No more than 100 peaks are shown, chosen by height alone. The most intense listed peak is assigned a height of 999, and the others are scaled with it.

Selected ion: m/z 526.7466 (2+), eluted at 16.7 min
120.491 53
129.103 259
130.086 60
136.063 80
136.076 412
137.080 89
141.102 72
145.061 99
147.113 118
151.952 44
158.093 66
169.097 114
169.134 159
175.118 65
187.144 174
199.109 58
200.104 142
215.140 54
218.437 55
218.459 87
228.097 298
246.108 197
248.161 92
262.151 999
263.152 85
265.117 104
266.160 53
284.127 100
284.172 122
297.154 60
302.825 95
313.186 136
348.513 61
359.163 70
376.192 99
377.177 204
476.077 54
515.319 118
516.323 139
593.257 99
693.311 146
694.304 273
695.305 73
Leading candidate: SGTITTDN[+0.9840]SR
Assignment confidence: almost certain, 99%
Also possible: nothing close
Formula: C40H69N13O20; Theoretical neutral mass: 1051.4782 Da; Error: +0.4 ppm; Protein: Acetate kinase (ackA, B4EZD9); Position in protein: 369-378; Taxon: Proteus mirabilis; Measured neutral mass: 1051.479 Da
Ions assigned:
262.151: y_2
228.097: b_3-H2O
694.304: y_6
377.177: y_3
246.108: b_3
187.144: int(TI-CO)
593.257: y_5
145.061: b_2
263.152: y_2+i
695.305: y_6+i
359.163: y_3-H2O
158.093: y_1-NH3
175.118: y_1
215.140: int(TI)

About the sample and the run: The study's record names Candida albicans and Proteus mirabilis HI4320. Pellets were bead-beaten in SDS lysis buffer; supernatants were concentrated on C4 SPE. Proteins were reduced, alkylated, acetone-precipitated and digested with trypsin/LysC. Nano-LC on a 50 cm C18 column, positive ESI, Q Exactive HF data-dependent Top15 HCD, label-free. Sample details: strain: HI4320; medium: KBM cell culture medium; treatment: none (unconditioned medium); time: 5 h. The digest was prepared with trypsin. Tandem mass spectra were obtained on Q Exactive HF.